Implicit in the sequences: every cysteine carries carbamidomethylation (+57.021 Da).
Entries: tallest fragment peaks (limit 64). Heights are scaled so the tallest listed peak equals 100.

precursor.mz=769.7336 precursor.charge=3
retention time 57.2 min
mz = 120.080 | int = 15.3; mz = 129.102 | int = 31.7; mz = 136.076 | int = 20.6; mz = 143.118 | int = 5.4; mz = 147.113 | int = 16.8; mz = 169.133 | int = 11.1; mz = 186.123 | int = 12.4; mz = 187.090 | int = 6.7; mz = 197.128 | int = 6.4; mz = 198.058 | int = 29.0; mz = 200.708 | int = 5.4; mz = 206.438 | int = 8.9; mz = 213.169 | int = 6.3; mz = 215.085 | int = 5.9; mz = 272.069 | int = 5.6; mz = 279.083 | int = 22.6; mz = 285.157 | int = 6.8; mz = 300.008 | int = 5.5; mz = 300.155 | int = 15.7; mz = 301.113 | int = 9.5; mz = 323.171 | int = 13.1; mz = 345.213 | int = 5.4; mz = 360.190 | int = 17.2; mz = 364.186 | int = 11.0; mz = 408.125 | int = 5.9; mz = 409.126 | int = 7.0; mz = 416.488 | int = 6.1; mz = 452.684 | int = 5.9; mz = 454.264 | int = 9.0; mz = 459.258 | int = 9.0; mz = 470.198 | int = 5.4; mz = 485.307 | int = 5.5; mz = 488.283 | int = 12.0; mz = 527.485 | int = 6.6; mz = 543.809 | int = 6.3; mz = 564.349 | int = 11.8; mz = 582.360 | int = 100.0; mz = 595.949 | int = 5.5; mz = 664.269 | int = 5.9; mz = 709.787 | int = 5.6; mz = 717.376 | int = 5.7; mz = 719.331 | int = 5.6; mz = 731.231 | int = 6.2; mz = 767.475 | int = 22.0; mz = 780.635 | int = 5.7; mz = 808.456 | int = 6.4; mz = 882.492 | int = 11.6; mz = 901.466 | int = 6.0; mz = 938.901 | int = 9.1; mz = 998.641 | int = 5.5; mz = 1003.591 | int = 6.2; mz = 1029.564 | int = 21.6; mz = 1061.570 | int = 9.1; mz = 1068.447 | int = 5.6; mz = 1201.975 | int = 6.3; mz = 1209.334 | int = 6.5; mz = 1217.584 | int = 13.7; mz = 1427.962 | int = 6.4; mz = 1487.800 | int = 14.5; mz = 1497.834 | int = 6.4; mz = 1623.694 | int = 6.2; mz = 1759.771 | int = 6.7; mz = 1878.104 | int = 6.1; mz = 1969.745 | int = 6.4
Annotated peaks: 147.113 is y1; 485.307 is y4; 582.360 is y5; 767.475 is y7; 882.492 is y8; 1029.564 is y9; 1487.800 is y13; 808.456 is y14^2; 279.083 is b2; 408.125 is b3; 129.102 is y1-H2O; 215.085 is b2-CH4SO; 285.157 is NGI internal; 301.113 is ENG internal; 323.171 is PPQ internal; 360.190 is PVY internal; 459.258 is PVYV internal; 488.283 is KPVY internal; 120.080 is F immonium; 136.076 is Y immonium
Peptide candidates:
  MM[+15.9949]ENGIKPVYVFDGKPPQLK [tentative]
  M[+15.9949]MENGIKPVYVFDGKPPQLK [tentative]
The peaks do not settle the modification site.
Organism: Homo sapiens | Observed mass: 2306.179 Da

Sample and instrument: The sample was taken from Homo sapiens. Conditions of this sample: clinical group: histologically normal; time: adult; material: retina; extract: basic reversed-phase peptide fractionation; method: basic reversed-phase fractionation, LTQ Orbitrap Elite; fraction: 22. Digestion protease: trypsin. The method of fragmentation was HCD.